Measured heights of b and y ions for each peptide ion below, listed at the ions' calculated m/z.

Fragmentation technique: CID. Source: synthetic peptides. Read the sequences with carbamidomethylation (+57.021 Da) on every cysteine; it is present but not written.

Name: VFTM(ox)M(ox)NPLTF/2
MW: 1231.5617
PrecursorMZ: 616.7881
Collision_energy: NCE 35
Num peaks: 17
166.086 1 y1
247.144 5 b2
267.134 74 y2
348.192 3 b3
380.218 2 y3
477.271 66 y4
495.227 8 b4
591.314 16 y5
642.263 12 b5
738.349 6 y6
756.305 57 b6
853.358 3 b7
885.384 3 y7
966.442 100 b8
986.432 4 y8
1067.490 28 b9
1133.501 2 y9

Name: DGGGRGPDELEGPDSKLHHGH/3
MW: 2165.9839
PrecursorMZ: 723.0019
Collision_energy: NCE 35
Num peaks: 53
213.098 13 y2
222.104 1 b5^2+
230.077 1 b3
244.112 1 y4^2+
287.099 1 b4
299.141 1 b7^2+
350.157 35 y3
408.217 47 y7^2+
421.175 7 b9^2+
443.200 8 b5
465.731 8 y8^2+
477.717 8 b10^2+
487.216 30 y4
500.221 4 b6
514.257 33 y9^2+
542.239 7 b11^2+
542.768 89 y10^2+
570.749 5 b12^2+
597.274 16 b7
600.300 37 y5
607.289 21 y11^2+
619.276 7 b13^2+
663.831 45 y12^2+
712.301 72 b8
728.352 8 y13^2+
728.395 8 y6
784.353 4 b16^2+
815.427 16 y7
834.392 3 y15^2+
840.895 25 b17^2+
841.344 66 b9
862.903 7 y16^2+
909.424 71 b18^2+
930.454 14 y8
940.954 16 y17^2+
954.428 34 b10
969.464 20 y18^2+
977.954 94 b19^2+
997.975 22 y19^2+
1006.464 100 b20^2+
1026.486 5 y20^2+
1027.507 28 y9
1083.470 100 b11
1084.528 89 y10
1140.492 29 b12
1213.571 5 y11
1237.544 5 b13
1326.655 1 y12
1352.571 27 b14
1439.603 3 b15
1567.698 1 b16
1570.724 1 y14
1817.841 1 b18

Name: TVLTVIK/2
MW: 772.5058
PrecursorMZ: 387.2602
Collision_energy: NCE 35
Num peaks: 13
147.113 1 y1
201.123 33 b2
260.197 1 y2
287.202 1 y5^2+
314.207 2 b3
336.736 1 y6^2+
359.265 4 y3
415.255 1 b4
460.313 5 y4
514.324 1 b5
573.397 100 y5
627.408 1 b6
672.465 1 y6

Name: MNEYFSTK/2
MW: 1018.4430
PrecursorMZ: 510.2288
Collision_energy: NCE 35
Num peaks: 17
147.113 1 y1
241.634 1 y4^2+
246.091 27 b2
248.160 3 y2
323.166 1 y5^2+
335.193 21 y3
375.133 20 b3
387.687 2 y6^2+
444.709 7 y7^2+
482.261 45 y4
538.197 7 b4
645.324 54 y5
685.265 5 b5
772.297 1 b6
774.367 100 y6
873.345 2 b7
888.410 64 y7

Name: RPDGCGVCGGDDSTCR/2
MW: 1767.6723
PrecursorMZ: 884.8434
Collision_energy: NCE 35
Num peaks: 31
254.161 6 b2
369.188 34 b3
426.210 1 b4
523.229 73 y4
566.219 1 b11^2+
586.240 3 b5
592.227 4 y11^2+
638.256 66 y5
643.262 4 b6
667.248 3 b13^2+
700.753 3 y13^2+
742.330 27 b7
753.283 5 y6
758.266 2 y14^2+
806.793 2 y15^2+
810.305 5 y7
867.326 43 y8
902.361 7 b8
959.382 1 b9
1016.404 2 b10
1027.357 2 y9
1131.431 57 b11
1183.447 3 y11
1246.458 70 b12
1333.490 4 b13
1343.477 1 y12
1400.499 100 y13
1434.537 3 b14
1515.526 43 y14
1594.568 8 b15
1612.578 5 y15

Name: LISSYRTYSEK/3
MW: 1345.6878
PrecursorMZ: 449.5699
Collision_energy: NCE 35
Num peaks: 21
147.113 1 y1
182.097 1 y3^2+
227.175 14 b2
314.153 1 y5^2+
314.207 1 b3
360.706 1 b6^2+
363.187 1 y3
392.203 1 y6^2+
401.239 1 b4
411.229 1 b7^2+
473.735 1 y7^2+
492.761 1 b8^2+
517.251 2 y8^2+
526.251 1 y4
560.767 100 y9^2+
600.798 1 b10^2+
617.309 9 y10^2+
627.298 1 y5
720.404 1 b6
821.452 1 b7
984.515 1 b8

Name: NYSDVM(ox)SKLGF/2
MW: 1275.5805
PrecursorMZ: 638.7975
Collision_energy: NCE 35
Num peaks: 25
223.108 29 y2
276.163 1 y5^2+
278.114 34 b2
336.192 15 y3
365.146 7 b3
399.215 3 y7^2+
464.287 19 y4
471.205 12 b8^2+
480.173 11 b4
500.244 5 y9^2+
527.747 15 b9^2+
551.319 38 y5
556.258 45 b10^2+
579.241 18 b5
581.776 16 y10^2+
698.354 39 y6
726.276 14 b6
797.423 19 y7
813.308 8 b7
912.450 29 y8
941.403 38 b8
999.482 100 y9
1054.487 61 b9
1111.509 23 b10
1162.545 1 y10

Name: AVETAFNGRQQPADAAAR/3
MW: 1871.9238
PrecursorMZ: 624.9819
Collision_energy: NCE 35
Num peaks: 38
246.156 1 y2
252.132 1 y5^2+
300.155 5 b3
317.193 2 y3
336.177 15 y7^2+
388.230 10 y4
400.206 1 y8^2+
401.203 6 b4
464.236 3 y9^2+
472.240 24 b5
473.741 8 b9^2+
503.257 8 y5
537.770 8 b10^2+
542.286 6 y10^2+
570.797 19 y11^2+
574.294 6 y6
601.799 51 b11^2+
619.309 3 b6
627.819 1 y12^2+
650.326 3 b12^2+
671.347 76 y7
685.844 2 b13^2+
701.353 84 y13^2+
733.352 6 b7
736.871 38 y14^2+
743.358 4 b14^2+
778.876 9 b15^2+
787.395 69 y15^2+
790.373 2 b8
799.406 4 y8
814.395 1 b16^2+
849.913 1 b17^2+
851.916 100 y16^2+
927.464 3 y9
946.474 3 b9
1074.533 2 b10
1083.565 1 y10
1202.591 7 b11

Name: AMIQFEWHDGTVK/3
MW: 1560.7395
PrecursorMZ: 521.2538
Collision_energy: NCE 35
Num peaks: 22
203.085 7 b2
260.142 1 y5^2+
316.169 3 b3
328.672 1 y6^2+
347.229 1 y3
404.250 1 y4
421.711 2 y7^2+
444.228 1 b4
486.233 2 y8^2+
559.767 11 y9^2+
591.296 1 b5
608.266 1 b10^2+
623.796 22 y10^2+
656.336 1 y6
680.338 100 y11^2+
708.324 1 b12^2+
720.339 1 b6
745.858 2 y12^2+
842.416 1 y7
906.418 1 b7
971.458 1 y8
1118.526 1 y9

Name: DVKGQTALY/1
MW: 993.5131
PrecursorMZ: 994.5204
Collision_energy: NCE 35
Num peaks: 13
295.165 1 y2
343.198 2 b3
366.202 1 y3
400.219 2 b4
467.250 2 y4
528.278 15 b5
595.309 5 y5
629.325 11 b6
652.330 4 y6
700.362 26 b7
780.425 32 y7
813.446 100 b8
879.493 31 y8